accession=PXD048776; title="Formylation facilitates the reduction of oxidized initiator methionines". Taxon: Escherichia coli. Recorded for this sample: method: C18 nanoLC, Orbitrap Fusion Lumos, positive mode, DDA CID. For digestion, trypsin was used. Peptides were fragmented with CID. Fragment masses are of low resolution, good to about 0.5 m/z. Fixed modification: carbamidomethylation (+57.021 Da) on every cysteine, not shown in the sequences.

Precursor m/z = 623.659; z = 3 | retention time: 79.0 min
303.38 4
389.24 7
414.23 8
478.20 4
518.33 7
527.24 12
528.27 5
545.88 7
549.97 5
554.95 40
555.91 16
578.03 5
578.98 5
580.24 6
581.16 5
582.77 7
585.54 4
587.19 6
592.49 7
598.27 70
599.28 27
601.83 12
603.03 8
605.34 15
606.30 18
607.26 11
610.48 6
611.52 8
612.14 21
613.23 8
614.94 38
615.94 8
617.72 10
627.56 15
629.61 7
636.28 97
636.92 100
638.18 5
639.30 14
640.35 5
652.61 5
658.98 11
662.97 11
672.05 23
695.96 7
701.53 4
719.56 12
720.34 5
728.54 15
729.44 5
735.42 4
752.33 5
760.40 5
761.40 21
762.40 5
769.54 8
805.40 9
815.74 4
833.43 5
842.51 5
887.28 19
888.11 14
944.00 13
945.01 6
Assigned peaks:
  389.24 y3 +LEK
  639.30 y5 +YS
  752.33 y6 +L
  554.95 y10^2
  636.28 y11^2 +Y
  672.05 y12^2 +A
  728.54 y13^2 +L
  414.23 b4
  527.24 b5 +L
  598.27 b6 +A
  761.40 b7 +Y
  662.97 y12-H2O^2
  719.56 y13-H2O^2
  580.24 b6-H2O
  617.72 precursor-H2O^3
  528.27 b5 M+1
  599.28 b6 M+1
  640.35 y5 M+1
  762.40 b7 M+1
Interpretation: GEQVLAYPGTTLYSLEK
Confidence in the match: 99%
Calculated monoisotopic mass: 1867.9567 Da | Bond coverage: 7 of 16 | Protein: Quinone-dependent D-lactate dehydrogenase (dld, P06149) | Location: 113-129 | Species: Escherichia coli | Residues the ladder does not order: G1-V4, P8-T11, Y13-S14, L15-K17